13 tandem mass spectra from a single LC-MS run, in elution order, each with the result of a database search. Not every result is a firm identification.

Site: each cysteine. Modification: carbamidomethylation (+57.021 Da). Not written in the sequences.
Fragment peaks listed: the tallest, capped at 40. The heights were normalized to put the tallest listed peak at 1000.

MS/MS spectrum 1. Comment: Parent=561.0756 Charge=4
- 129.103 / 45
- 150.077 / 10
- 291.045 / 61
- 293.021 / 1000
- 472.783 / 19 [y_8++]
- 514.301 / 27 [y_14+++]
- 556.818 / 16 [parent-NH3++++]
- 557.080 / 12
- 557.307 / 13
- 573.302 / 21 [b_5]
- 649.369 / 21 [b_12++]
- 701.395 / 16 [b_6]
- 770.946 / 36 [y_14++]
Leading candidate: RDTTVKPGAKKDTKDSRPKL - 0.60

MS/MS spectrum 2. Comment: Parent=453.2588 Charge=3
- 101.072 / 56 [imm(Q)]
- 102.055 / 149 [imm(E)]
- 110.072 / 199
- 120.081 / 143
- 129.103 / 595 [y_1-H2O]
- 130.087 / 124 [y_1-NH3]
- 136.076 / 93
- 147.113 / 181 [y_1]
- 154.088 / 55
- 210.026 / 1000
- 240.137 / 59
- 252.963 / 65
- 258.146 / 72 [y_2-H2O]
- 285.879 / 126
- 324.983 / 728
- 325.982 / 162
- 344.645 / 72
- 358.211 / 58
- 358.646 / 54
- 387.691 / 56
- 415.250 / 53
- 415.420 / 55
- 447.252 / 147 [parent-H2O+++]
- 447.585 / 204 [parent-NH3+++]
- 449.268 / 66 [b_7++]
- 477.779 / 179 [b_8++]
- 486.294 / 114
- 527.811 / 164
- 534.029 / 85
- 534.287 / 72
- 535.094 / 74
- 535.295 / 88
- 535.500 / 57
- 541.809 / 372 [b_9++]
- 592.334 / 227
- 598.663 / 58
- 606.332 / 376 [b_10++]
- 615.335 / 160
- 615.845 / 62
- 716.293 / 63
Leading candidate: RRQLETLGQEK - 0.90
Modified residues: none
Calculated monoisotopic mass: 1356.7474 Da
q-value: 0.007
Order not shown by the fragments: R1-L7

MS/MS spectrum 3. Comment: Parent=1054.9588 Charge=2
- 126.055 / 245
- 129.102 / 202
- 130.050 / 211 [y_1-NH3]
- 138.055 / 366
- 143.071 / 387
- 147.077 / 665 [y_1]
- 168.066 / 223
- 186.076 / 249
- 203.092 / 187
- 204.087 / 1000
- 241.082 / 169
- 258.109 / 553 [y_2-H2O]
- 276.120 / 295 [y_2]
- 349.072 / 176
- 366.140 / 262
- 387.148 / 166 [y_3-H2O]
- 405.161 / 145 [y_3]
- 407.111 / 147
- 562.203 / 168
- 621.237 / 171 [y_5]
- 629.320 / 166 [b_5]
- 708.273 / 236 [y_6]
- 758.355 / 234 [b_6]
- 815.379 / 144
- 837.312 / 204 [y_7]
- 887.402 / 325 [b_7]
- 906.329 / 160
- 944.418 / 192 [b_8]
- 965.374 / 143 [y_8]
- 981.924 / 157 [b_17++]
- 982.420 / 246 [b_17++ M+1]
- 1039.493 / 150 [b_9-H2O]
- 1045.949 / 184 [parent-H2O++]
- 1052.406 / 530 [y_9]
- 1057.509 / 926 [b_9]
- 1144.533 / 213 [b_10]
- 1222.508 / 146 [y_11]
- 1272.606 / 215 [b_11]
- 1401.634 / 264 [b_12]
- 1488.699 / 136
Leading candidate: LEKEEEEGISQESSEEEQ - 0.99
Modified residues: none
Calculated monoisotopic mass: 2107.8917 Da
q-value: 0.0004
Order not shown by the fragments: L1-E5, S14-E15

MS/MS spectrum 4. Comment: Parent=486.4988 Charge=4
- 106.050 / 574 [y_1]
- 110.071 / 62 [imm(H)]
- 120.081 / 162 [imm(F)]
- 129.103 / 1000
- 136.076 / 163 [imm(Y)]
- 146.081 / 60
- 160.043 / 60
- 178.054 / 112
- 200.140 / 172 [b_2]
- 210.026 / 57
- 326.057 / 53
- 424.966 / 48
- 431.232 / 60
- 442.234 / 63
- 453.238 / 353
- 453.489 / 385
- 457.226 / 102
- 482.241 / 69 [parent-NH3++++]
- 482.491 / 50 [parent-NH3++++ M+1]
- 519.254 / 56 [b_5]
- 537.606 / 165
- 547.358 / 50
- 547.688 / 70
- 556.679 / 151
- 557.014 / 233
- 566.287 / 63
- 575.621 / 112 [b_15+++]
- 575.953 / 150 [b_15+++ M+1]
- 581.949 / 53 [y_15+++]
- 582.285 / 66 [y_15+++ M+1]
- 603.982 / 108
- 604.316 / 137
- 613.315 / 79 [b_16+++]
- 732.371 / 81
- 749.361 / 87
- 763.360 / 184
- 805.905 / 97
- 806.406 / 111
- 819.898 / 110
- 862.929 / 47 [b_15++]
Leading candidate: AKFGDYNKEVHKSGYLS - 0.90
Modified residues: none
Calculated monoisotopic mass: 1941.9585 Da
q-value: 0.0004
Order not shown by the fragments: A1-K2, F3-D5, Y6-Y15

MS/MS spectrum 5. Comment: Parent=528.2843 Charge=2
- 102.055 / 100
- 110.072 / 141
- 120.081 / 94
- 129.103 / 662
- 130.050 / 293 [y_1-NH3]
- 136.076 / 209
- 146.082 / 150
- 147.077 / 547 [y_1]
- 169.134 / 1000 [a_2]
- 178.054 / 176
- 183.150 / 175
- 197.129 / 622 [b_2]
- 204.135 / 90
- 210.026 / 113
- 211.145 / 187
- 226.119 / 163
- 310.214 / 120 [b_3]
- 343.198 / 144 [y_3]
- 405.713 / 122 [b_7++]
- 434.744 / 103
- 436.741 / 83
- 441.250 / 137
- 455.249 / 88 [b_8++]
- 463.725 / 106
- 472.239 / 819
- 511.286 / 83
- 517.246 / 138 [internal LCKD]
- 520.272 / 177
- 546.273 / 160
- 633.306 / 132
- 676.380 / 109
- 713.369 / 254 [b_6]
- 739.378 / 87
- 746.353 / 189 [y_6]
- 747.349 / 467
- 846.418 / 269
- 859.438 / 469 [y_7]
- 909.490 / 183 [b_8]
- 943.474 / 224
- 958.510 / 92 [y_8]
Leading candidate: PVLCKDPVQ - 0.99
Modified residues: only the fixed ones
Calculated monoisotopic mass: 1054.5481 Da
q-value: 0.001
Order not shown by the fragments: C4-D6

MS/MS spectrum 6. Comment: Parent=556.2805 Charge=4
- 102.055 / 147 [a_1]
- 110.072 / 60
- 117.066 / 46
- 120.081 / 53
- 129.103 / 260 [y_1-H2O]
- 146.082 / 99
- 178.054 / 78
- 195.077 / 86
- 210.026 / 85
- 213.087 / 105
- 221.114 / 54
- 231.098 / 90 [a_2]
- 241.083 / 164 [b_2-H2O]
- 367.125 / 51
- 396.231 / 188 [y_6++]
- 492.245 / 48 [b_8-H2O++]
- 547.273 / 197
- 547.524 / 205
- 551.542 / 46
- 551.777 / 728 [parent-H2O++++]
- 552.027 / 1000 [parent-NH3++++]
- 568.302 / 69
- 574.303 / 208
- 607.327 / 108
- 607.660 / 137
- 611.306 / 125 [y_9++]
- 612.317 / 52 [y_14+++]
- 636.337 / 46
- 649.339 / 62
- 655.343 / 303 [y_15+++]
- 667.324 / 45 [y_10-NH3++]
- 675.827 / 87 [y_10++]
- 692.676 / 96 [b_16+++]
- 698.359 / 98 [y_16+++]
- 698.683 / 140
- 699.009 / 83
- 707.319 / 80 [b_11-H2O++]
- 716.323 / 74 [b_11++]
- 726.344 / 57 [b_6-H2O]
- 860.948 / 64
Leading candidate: EEERLSKEWEDSKRWSK - 0.90
Modified residues: none
Calculated monoisotopic mass: 2221.0764 Da
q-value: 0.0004
Order not shown by the fragments: R4-K7, W9-D11, S12-S16

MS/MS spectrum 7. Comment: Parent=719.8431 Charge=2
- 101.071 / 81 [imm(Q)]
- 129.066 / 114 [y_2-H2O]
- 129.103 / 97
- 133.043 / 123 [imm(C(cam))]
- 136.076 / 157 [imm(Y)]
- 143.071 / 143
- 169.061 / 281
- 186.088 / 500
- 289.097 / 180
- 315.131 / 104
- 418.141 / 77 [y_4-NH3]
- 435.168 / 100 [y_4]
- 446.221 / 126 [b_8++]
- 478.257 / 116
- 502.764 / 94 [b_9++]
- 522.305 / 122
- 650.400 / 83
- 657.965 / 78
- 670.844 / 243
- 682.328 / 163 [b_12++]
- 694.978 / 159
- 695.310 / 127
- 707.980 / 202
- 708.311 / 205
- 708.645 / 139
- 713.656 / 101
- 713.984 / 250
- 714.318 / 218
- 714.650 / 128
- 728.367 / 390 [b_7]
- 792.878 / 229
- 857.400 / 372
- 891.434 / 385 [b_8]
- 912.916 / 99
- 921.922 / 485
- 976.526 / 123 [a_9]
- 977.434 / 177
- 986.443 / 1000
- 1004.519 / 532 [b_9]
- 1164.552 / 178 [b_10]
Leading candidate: RLSDAGQYLCQAG - 0.90
Modified residues: only the fixed ones
Calculated monoisotopic mass: 1437.6671 Da
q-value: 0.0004
Order not shown by the fragments: R1-Q7, Q11-A12

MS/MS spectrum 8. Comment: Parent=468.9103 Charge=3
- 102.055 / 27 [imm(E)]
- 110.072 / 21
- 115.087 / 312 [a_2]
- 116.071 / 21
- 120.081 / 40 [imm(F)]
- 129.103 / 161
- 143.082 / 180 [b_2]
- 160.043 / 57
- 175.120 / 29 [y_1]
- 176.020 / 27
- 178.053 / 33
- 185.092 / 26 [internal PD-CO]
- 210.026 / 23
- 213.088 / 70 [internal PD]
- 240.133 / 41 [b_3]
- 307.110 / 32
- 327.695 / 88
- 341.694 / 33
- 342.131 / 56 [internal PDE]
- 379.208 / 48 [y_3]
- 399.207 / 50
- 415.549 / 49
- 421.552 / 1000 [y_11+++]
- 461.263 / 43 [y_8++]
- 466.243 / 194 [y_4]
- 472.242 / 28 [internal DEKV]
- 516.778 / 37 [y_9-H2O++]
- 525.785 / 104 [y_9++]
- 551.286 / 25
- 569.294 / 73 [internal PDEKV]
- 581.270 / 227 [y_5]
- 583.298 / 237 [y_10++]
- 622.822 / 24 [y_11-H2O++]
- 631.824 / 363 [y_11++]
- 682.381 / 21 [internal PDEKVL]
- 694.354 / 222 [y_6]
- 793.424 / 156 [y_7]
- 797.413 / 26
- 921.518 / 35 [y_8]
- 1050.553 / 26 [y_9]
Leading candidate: AAPDEKVLDSGFR - 0.99
Modified residues: none
Calculated monoisotopic mass: 1403.7045 Da
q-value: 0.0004
Order not shown by the fragments: G11-F12

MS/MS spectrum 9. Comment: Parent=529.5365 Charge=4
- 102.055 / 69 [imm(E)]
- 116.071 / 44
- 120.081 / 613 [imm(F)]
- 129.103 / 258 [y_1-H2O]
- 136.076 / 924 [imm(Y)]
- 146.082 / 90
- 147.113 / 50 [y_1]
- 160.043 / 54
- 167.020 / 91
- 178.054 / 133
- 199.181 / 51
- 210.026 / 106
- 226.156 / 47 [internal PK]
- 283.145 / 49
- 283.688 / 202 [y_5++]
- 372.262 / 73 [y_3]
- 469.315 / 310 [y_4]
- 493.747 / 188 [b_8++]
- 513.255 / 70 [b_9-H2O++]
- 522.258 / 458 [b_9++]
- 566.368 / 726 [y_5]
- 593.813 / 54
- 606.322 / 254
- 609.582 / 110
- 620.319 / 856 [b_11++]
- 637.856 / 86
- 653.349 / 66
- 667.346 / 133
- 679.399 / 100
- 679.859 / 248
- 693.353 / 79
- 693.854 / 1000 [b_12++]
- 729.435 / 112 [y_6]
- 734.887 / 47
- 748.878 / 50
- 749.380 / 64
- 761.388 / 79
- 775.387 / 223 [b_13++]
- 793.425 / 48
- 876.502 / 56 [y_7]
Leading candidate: RGLRVCEDGPVFYPPPKK - 0.90
Modified residues: only the fixed ones
Calculated monoisotopic mass: 2114.1095 Da
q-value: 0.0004
Order not shown by the fragments: R1-D8, P10-V11, P16-K17

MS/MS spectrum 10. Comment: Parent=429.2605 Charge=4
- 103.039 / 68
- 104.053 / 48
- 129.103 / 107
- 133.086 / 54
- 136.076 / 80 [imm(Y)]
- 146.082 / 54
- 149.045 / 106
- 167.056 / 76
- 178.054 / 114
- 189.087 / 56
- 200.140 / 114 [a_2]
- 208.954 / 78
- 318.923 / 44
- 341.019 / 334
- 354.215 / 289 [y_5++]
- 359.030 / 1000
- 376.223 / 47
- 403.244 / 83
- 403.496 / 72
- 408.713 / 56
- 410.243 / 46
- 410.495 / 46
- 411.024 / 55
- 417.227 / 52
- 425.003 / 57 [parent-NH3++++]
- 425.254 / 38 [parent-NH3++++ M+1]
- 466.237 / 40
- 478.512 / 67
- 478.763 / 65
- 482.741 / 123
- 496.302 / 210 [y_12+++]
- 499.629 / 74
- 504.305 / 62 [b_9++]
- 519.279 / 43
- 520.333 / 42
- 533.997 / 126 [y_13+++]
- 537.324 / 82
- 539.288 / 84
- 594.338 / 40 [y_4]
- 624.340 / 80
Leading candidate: NLARVPKLDLKRQY - 0.90
Modified residues: none
Calculated monoisotopic mass: 1713.0050 Da
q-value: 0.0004
Order not shown by the fragments: A3-D9, K11-Y14

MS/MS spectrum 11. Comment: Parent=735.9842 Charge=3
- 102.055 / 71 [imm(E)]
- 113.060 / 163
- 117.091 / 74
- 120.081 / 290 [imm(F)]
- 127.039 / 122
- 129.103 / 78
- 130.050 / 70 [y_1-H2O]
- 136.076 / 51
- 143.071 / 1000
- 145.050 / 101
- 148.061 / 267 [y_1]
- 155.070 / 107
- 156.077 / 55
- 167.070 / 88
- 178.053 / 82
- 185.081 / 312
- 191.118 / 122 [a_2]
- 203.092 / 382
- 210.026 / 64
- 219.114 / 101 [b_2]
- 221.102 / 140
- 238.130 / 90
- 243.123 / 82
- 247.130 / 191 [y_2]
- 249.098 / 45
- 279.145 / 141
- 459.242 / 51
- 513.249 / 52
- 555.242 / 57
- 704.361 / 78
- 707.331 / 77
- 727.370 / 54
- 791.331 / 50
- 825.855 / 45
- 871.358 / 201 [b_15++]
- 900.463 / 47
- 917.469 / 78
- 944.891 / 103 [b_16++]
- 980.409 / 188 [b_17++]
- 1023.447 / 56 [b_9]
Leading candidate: AFVDKCCAADDKEACFAVE - 0.90
Modified residues: only the fixed ones
Calculated monoisotopic mass: 2204.9177 Da
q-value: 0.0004
Order not shown by the fragments: A1-F2, V3-A9, D10-C15

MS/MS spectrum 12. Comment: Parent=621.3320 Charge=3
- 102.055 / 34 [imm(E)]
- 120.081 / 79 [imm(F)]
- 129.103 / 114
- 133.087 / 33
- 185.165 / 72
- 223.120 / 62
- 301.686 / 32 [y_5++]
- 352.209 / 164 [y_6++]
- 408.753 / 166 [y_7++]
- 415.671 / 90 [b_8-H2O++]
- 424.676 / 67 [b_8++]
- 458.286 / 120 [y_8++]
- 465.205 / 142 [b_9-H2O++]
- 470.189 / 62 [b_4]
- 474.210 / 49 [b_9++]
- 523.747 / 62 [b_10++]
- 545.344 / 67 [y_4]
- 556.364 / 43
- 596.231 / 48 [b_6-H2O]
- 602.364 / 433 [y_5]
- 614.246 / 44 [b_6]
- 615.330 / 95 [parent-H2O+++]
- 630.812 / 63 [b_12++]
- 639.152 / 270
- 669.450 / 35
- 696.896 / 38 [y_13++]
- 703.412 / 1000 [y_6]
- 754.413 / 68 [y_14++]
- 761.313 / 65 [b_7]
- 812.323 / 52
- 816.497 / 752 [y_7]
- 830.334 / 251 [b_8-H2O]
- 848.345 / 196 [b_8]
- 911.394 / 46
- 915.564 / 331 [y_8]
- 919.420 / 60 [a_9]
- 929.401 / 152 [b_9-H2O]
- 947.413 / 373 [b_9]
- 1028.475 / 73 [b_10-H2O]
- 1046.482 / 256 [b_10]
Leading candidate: [-17.0265]-QDKDGSFSVVITGLRKE - 0.99
Modified residues: cyclisation to pyroglutamate on the N-terminus
Calculated monoisotopic mass: 1860.9581 Da
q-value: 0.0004
Order not shown by the fragments: Q1-K3, G5-S6, L14-E17

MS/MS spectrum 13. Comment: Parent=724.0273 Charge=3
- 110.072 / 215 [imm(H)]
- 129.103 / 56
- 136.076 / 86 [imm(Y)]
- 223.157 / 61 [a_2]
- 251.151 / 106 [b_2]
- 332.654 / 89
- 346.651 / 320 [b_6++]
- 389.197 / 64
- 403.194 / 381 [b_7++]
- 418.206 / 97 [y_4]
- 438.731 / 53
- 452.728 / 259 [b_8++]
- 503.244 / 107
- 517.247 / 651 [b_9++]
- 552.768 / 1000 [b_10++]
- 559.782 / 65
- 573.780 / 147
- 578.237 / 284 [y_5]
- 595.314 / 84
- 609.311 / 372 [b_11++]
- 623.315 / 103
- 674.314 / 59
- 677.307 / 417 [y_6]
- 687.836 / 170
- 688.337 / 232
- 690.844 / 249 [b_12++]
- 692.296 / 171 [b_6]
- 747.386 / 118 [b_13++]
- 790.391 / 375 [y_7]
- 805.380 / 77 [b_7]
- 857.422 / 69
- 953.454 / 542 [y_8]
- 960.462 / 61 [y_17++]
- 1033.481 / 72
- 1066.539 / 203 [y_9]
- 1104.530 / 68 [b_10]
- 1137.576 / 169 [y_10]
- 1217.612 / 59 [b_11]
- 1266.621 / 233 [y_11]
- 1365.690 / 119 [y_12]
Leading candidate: HLCGSHLVEALYLVCGERG - 0.99
Modified residues: only the fixed ones
Calculated monoisotopic mass: 2169.0459 Da
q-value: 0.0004
Order not shown by the fragments: H1-L2, C3-H6, G16-G19

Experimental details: Taxonomy: Homo sapiens. Experimental condition: genotype: wild type. A protease was not used on the sample before the peptides were measured. Instrument used: Orbitrap Exploris 480.